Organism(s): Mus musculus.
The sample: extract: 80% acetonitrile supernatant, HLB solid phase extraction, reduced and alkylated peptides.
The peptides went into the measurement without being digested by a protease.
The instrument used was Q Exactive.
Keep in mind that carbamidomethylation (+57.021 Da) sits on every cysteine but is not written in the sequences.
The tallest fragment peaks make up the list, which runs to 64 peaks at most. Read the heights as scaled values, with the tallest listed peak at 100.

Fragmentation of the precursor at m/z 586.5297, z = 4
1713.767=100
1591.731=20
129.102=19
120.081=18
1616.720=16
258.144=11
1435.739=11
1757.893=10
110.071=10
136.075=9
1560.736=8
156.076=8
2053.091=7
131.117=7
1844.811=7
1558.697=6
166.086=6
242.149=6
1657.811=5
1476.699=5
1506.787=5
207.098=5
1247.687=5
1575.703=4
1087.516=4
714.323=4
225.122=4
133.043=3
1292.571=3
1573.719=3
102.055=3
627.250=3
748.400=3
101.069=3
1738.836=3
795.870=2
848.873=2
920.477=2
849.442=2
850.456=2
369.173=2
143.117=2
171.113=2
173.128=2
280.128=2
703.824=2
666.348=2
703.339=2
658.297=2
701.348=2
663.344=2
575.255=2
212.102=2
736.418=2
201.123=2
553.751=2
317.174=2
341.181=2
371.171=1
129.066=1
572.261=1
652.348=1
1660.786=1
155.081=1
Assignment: LQSGLMPPEHQERNVPENMH
Confidence: 90%
Mods: none
Elemental formula: C98H155N31O32S2
Precursor error: +0.0 ppm
Bonds covered: 6 of 19
Stretches of unproven order: L1-Q2, S3-L5, P8-V15, P16-M19
Fragment annotation: 102.055 is Imm-E, 110.071 is Imm-H, 156.076 is y(1), 225.122 is b(2)-NH3, 242.149 is b(2), 258.144 is int SGL, 369.173 is b(4)-NH3, 627.250 is y(5), 848.873 is y(14)-NH3²⁺, 1616.720 is y(13), 1713.767 is y(14), 1844.811 is y(15)